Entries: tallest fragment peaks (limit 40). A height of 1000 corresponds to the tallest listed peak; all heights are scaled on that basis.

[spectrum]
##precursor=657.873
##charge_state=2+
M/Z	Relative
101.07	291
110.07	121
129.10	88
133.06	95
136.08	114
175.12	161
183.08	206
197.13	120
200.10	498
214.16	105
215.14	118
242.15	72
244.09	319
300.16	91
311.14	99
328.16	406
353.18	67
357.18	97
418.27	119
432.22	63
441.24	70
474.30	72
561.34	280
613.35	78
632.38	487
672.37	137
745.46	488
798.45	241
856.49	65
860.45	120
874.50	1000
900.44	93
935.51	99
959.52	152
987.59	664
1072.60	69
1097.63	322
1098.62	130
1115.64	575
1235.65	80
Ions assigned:
175.12 → y1
474.30 → y4
561.34 → y5
632.38 → y6
745.46 → y7
874.50 → y8
987.59 → y9
1115.64 → y10
200.10 → b2
328.16 → b3
441.24 → b4
856.49 → y8-H2O
1097.63 → y10-H2O
1098.62 → y10-NH3
613.35 → y11-H2O(2+)
183.08 → b2-NH3
311.14 → b3-NH3
214.16 → int. QI-CO
242.15 → int. QI
101.07 → Q immonium
Match: AQQIELASSVIR
Match probability: 99%
Not ruled out: none close
Calculated monoisotopic mass: 1313.7303 Da; Matched intensity: 72%; Bond coverage: 8 of 11; Observed mass: 1313.731 Da; Residues the ladder does not order: A1-Q2, S9-I11

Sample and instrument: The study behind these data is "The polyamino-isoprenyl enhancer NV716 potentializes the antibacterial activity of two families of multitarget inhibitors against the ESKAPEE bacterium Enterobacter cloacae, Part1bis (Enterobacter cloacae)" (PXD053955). Organism of origin: Enterobacter cloacae. Sample conditions: strain: ATCC 23355; material: cell lysate; extract: streptavidin enrichment of click-labelled proteins. Protease used: trypsin. Acquired on Q Exactive Plus. Peaks come from MaxQuant's processed lists, in which most multiply charged fragments are given as 1+.